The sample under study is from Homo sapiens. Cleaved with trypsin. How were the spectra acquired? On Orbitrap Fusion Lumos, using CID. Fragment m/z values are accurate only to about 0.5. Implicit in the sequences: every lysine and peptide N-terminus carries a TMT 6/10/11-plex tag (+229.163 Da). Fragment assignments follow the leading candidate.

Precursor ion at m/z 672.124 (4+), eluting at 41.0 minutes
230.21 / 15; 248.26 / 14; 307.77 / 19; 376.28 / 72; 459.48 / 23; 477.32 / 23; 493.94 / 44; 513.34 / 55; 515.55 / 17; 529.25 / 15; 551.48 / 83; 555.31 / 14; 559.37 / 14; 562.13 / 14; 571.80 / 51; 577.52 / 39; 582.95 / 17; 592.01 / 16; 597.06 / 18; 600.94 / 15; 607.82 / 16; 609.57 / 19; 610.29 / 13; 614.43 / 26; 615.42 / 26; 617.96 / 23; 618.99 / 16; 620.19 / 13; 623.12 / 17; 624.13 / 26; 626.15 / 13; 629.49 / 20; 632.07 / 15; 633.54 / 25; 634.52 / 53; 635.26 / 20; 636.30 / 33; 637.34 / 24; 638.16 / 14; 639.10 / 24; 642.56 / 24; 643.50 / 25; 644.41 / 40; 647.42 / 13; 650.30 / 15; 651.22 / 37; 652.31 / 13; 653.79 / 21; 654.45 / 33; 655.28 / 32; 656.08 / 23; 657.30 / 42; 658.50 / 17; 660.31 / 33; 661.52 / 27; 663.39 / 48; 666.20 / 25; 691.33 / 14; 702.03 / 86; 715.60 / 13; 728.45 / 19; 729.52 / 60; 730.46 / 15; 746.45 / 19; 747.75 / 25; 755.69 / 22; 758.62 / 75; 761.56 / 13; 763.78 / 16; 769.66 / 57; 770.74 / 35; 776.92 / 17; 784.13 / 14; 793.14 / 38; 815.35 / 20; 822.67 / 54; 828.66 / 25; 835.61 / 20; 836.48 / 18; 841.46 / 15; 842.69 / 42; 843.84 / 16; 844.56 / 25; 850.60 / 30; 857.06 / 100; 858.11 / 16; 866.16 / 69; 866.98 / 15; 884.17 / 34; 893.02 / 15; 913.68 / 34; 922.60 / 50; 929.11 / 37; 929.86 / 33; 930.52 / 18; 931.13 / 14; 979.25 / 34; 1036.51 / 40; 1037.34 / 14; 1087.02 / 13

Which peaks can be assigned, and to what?
y1 376.28
y2 513.34
y3 614.43
y4 729.52
y5 842.69
y12²⁺ 793.14
y13²⁺ 850.60
b7²⁺ 493.94
b8²⁺ 551.48
b11²⁺ 702.03
b12²⁺ 758.62
b13²⁺ 822.67
b14²⁺ 866.16
b15²⁺ 922.60
b16²⁺ 979.25
b17²⁺ 1036.51
b18²⁺ 1087.02
y4 M+1 730.46
y5 M+1 843.84

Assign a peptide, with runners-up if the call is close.
FRGALPDDTEALQSLIDTHK - very strong, 99%